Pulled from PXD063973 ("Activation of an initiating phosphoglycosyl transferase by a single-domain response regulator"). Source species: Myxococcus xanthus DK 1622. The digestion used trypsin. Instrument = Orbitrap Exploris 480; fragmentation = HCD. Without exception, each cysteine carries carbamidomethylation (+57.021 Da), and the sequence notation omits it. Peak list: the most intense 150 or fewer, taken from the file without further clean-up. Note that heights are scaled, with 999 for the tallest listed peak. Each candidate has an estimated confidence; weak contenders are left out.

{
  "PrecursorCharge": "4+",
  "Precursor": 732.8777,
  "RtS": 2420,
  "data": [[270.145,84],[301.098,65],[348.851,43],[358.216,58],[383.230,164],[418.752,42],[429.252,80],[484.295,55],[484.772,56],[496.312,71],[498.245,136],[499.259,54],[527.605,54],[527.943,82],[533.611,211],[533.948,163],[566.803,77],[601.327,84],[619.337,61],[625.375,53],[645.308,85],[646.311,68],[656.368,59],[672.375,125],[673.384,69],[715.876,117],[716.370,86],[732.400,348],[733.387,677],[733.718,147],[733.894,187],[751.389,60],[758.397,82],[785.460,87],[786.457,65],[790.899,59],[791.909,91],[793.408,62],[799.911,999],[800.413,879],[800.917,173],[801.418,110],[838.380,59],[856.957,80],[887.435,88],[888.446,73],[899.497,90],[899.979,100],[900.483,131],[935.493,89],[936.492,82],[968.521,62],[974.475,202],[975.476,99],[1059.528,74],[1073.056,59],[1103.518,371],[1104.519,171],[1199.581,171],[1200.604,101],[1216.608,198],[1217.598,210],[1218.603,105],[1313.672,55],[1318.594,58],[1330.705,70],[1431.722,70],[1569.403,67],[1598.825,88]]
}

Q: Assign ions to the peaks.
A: 498.245 -> y4; 645.308 -> y5 +F; 758.397 -> y6 +L; 887.435 -> y7 +E; 974.475 -> y8 +S; 1103.518 -> y9 +E; 1216.608 -> y10 +I; 715.876 -> y12²⁺ +TL; 751.389 -> y13²⁺ +A; 1598.825 -> y14 +P; 799.911 -> y14²⁺; 533.611 -> y14³⁺; 899.979 -> y16²⁺ +SI; 935.493 -> y17²⁺ +A; 601.327 -> b5; 672.375 -> b6 +A; 785.460 -> b7 +I; 899.497 -> b8 +N; 1059.528 -> b9 +C; 1217.598 -> b11 +AS; 1330.705 -> b12 +I; 856.957 -> b16²⁺; 790.899 -> y14-H2O²⁺; 1199.581 -> b11-H2O; 1313.672 -> b12-NH3; 791.909 -> b15-NH3²⁺; 270.145 -> int(PAT); 358.216 -> int(PFI); 383.230 -> int(IPAT); 429.252 -> int(PFIA); 496.312 -> int(PATLI); 533.948 -> y14³⁺ isotope; 646.311 -> y5 isotope; 673.384 -> b6 isotope; 786.457 -> b7 isotope; 800.413 -> y14²⁺ isotope; 800.917 -> y14²⁺ 2nd isotope; 801.418 -> y14²⁺ 3rd isotope; 888.446 -> y7 isotope; 900.483 -> y16²⁺ isotope; 975.476 -> y8 isotope; 1104.519 -> y9 isotope; 1218.603 -> b11 isotope

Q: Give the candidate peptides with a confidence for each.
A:
1) DKPFIAINCASIPATLIESELFGHER (0.99)

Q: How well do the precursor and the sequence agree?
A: Compared with the calculated m/z (732.8786), the error amounts to -1.2 ppm.